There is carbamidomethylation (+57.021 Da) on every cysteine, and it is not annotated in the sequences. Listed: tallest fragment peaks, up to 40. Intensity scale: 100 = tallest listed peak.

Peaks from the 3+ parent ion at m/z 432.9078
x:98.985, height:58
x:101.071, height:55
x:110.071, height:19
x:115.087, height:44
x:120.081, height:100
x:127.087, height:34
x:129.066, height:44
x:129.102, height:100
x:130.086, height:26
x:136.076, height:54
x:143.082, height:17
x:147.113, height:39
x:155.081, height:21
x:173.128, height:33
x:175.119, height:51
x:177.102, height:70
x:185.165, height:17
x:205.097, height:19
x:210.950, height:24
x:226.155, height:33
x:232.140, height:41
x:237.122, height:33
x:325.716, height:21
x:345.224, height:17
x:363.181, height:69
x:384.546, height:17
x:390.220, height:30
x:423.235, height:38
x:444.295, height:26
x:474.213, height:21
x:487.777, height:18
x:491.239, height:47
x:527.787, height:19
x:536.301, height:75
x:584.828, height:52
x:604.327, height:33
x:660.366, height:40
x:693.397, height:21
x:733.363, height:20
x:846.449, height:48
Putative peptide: AGPPKLELQMGR [0.99]
Molecular formula: C56H97N17O16S; Monoisotopic mass: 1295.7020 Da; Precursor error: -0.3 ppm; Share of listed intensity explained: 42%; Bond coverage: 10 of 11; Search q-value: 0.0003; Neutral mass: 1295.702 Da
Assignments:
* 175.12 = y1+
* 232.14 = y2+
* 363.18 = y3+
* 491.24 = y4+
* 604.33 = y5+
* 733.36 = y6+
* 846.45 = y7+
* 487.78 = y8++
* 536.30 = y9++
* 584.83 = y10++
* 390.22 = y10+++
* 129.07 = b2+
* 693.40 = b7+
* 474.21 = y4-NH3+
* 527.79 = y9-NH3++
* 101.07 = a2+

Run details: Proteins were proteolysed with trypsin. Which instrument? Q Exactive HF.